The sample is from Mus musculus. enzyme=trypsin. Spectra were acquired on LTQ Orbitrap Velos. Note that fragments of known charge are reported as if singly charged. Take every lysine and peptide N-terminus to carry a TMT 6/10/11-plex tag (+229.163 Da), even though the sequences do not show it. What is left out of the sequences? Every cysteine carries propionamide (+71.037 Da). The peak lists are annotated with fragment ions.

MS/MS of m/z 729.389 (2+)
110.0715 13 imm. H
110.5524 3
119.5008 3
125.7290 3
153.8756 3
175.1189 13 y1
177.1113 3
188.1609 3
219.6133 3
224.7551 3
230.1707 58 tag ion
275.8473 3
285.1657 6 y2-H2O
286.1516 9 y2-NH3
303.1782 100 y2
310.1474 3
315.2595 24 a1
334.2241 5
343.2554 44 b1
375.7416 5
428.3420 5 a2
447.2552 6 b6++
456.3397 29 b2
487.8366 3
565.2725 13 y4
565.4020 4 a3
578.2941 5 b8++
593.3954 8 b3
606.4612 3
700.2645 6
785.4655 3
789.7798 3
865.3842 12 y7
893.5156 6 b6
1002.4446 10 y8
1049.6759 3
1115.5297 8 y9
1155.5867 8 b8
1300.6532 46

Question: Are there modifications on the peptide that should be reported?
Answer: No, none.

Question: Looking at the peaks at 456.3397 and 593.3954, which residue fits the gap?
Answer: The gap equals 137.0557 and corresponds to histidine (H), which has a residue mass of 137.0589.

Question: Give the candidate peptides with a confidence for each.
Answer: IIHGQDFDQR
Reliability: 99%

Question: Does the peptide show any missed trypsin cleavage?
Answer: None.

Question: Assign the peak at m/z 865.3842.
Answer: Assignment for m/z 865.3842: y7, i.e. the last 7 residues (GQDFDQR), charge 1+.